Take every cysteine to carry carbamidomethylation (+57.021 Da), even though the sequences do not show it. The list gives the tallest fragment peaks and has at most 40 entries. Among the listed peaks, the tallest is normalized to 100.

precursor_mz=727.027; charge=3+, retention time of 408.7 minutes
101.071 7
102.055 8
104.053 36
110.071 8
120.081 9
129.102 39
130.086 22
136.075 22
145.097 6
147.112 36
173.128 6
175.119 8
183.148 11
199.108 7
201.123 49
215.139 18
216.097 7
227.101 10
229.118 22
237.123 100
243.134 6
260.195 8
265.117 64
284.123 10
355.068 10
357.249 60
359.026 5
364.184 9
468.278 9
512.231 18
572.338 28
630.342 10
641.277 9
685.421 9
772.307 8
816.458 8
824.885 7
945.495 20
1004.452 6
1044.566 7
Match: TYVPEGLDEMVEMLSQPLK (0.99)
Modified residues: none
Elemental formula: C96H155N21O32S2
Intensity explained: 86%
Cleavages seen: 11 of 18
Protein match: 1-phosphatidylinositol 4,5-bisphosphate phosphodiesterase (TRIADDRAFT_61894, B3SC97)
Order not shown by the fragments: T1-Y2, P4-E9, S15-Q16
Explained peaks:
101.071 7 = Q immonium
102.055 8 = E immonium
104.053 36 = M immonium
110.071 8 = ?
120.081 9 = ?
129.102 39 = y1-H2O
130.086 22 = y1-NH3
136.075 22 = Y immonium
145.097 6 = ?
147.112 36 = y1
173.128 6 = int LS-CO
175.119 8 = ?
183.148 11 = ?
199.108 7 = int PE-CO
201.123 49 = int LS
215.139 18 = ?
216.097 7 = int SQ
227.101 10 = int PE
229.118 22 = int LD
237.123 100 = a2
243.134 6 = ?
260.195 8 = y2
265.117 64 = b2
284.123 10 = int PEG
355.068 10 = ?
357.249 60 = y3
359.026 5 = ?
364.184 9 = b3
468.278 9 = y4-NH3
512.231 18 = int PEGLD
572.338 28 = y5
630.342 10 = ?
641.277 9 = int PEGLDE
685.421 9 = y6
772.307 8 = ?
816.458 8 = y7
824.885 7 = ?
945.495 20 = y8
1004.452 6 = b9
1044.566 7 = y9

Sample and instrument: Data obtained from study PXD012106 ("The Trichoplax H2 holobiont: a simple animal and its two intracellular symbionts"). Taxon: Trichoplax sp. H2. Sample conditions: material: whole animals. Proteolysis was carried out with trypsin. Peptides were fragmented with HCD and the spectra were recorded on Q Exactive.